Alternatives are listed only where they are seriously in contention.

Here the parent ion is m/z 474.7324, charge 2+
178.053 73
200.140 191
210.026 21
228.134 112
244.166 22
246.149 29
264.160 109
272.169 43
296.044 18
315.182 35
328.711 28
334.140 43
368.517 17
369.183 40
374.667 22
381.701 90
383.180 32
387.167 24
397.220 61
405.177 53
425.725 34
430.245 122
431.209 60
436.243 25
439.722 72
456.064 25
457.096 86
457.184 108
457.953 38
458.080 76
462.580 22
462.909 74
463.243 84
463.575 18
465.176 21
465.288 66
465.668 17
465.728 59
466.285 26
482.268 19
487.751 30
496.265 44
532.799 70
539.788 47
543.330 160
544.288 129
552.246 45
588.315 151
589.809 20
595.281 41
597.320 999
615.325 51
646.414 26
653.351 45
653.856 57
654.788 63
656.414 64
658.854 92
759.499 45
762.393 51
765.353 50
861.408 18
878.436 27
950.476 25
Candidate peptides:
* ADFAFIQH - 55%
* something else - 45%
Measured neutral mass: 947.450 Da
Assignments: y3 at 397.220; y4 at 544.288; y5 at 615.325; y6 at 762.393; y6++ at 381.701; b3 at 334.140; b4 at 405.177; b5 at 552.246; b4-H2O at 387.167; prec-H2O++ at 465.728

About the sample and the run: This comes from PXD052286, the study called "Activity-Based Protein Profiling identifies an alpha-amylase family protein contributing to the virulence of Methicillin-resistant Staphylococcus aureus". Sample source (organism): Staphylococcus aureus. Protein digestion was performed with trypsin. These are CID spectra acquired on LTQ Orbitrap.